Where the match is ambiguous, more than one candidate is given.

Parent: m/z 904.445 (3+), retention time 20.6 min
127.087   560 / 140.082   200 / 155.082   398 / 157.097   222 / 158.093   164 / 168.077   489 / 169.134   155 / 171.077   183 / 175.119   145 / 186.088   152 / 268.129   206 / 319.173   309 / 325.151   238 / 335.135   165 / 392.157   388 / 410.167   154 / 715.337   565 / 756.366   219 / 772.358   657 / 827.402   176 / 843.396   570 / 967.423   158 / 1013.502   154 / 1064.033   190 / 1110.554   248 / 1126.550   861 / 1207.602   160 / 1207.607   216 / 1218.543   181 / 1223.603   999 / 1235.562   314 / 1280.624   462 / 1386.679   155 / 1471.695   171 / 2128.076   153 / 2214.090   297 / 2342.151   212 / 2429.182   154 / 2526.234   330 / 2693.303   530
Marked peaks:
1223.603	y13
1126.550	y12
772.358	y8
843.396	y9
715.337	y7
127.087	GP-CO internal
168.077	b2-H2O
1280.624	y14
155.082	GP internal
2526.234	y28
319.173	y3
2214.090	y24
325.151	GPP(ox)G internal
157.097	VG internal
2342.151	y26
268.129	GPP(ox) internal
1064.033	y23²⁺
171.077	P(ox)G internal
1218.543	b14-NH3
1471.695	b17-NH3
158.093	a2
967.423	b11-NH3
1013.502	y11
410.167	b5-NH3
2429.182	y27
186.088	b2
175.119	y1
Top hit: QGPSGASGERGPPGPVGPP(ox)GLAGPP(ox)GESGR
Confidence: 65%
Other candidates: -

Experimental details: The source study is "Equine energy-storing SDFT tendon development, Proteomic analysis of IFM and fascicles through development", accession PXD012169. The sample was taken from Equus caballus. Sample conditions: material: superficial digital flexor tendon fascicles; time: 0 days (not weight-bearing). Protease: trypsin. The spectra were recorded on Q Exactive.